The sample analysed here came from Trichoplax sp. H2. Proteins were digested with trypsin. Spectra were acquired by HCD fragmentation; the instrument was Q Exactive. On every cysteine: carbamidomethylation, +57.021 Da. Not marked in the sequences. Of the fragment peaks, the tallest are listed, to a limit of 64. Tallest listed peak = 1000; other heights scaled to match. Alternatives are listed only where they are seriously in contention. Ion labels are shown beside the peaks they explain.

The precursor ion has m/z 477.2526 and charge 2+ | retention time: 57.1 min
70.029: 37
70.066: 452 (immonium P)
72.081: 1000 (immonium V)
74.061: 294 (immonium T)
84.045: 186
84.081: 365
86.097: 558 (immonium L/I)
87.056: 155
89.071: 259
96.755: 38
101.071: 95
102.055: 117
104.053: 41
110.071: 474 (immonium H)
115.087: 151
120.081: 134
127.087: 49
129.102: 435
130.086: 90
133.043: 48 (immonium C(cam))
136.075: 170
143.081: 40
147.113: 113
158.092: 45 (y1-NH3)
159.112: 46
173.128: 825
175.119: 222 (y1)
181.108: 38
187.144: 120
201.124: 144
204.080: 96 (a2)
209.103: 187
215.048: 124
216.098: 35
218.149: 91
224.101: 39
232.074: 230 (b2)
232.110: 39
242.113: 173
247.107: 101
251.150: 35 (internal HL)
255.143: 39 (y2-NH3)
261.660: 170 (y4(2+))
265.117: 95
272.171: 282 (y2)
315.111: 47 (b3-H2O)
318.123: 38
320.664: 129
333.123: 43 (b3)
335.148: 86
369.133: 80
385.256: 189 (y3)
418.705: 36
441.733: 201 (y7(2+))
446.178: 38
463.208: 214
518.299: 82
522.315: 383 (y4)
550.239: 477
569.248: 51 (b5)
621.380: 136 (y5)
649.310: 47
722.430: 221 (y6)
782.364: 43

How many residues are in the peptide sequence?
8 amino acid residues.

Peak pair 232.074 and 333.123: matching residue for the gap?
For a gap of 101.049, the match is threonine (T), with residue mass 101.048.

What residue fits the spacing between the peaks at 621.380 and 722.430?
Spacing 101.050 -> threonine (T), residue mass 101.048.

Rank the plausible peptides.
ACTVHLPR - 99%
Further peaks fit a co-eluting peptide: SLAHCVNVSQCR (3+), giving b2 201.124, y2 335.148, y3 463.208, y4 550.239, y5 649.310, b7 782.364